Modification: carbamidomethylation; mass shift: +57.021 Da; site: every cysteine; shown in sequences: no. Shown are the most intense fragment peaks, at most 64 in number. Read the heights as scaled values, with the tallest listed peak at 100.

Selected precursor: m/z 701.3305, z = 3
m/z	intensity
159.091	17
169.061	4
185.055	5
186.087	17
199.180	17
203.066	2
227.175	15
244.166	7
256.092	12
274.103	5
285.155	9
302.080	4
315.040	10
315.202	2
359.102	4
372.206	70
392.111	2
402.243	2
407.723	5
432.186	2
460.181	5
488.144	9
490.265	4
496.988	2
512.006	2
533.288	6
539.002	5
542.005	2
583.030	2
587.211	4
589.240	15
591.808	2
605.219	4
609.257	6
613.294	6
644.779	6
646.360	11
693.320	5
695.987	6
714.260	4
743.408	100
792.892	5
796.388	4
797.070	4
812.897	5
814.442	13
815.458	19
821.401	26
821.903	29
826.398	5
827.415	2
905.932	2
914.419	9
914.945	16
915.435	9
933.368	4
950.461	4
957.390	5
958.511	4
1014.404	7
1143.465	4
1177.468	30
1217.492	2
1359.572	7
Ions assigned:
169.061 b2-NH3
186.087 b2
285.155 b3
372.206 y7^2
392.111 internal EM(+15.99)D
407.723 y8^2
490.265 y4
613.294 b7
646.360 y6
743.408 y7
814.442 y8
826.398 b9
1217.492 b12
1359.572 b14
Candidates:
1. GQVGGDVNVEM(+15.99)DAAPGVDLSR, 0.90
Elemental formula: C85H140N26O34S
Share of listed intensity explained: 40%
Bonds covered: 9 of 20
Order taken from the database: G1-Q2, G4-V7, N8-V9, E10-D12, G16-V17, D18-R21

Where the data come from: Material from Homo sapiens was analysed. Proteins were digested with trypsin. Dissociation method: HCD.